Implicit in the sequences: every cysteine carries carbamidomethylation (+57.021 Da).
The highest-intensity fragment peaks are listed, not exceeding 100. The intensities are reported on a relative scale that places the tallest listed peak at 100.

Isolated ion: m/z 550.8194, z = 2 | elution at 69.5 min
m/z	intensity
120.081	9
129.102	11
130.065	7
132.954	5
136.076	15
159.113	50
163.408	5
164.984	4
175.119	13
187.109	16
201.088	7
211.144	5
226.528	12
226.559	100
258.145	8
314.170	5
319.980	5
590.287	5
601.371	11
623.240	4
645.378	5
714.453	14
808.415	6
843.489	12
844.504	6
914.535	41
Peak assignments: 159.113 a_2 | 175.119 y_1 | 187.109 b_2 | 201.088 int(AE) | 258.145 b_3 | 314.170 int(AEL) | 601.371 y_5 | 714.453 y_6 | 843.489 y_7 | 914.535 y_8
Possible peptides:
  SVAELAEIIR (confident, 99%)
Mods: none
Chemical formula: C48H85N13O16
Precursor mass error: +0.5 ppm
Intensity explained: 46%
Bonds covered: 5 of 9
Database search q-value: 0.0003
Protein match: Glycogen debranching enzyme (FOMPIDRAFT_128035, S8FR05)
Measured neutral mass: 1099.624 Da

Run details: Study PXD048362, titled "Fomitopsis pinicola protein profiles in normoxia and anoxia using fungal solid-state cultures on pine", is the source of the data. The origin of the sample is Fomitopsis pinicola. Digestion protease: trypsin. Instrument used: Orbitrap Exploris 480.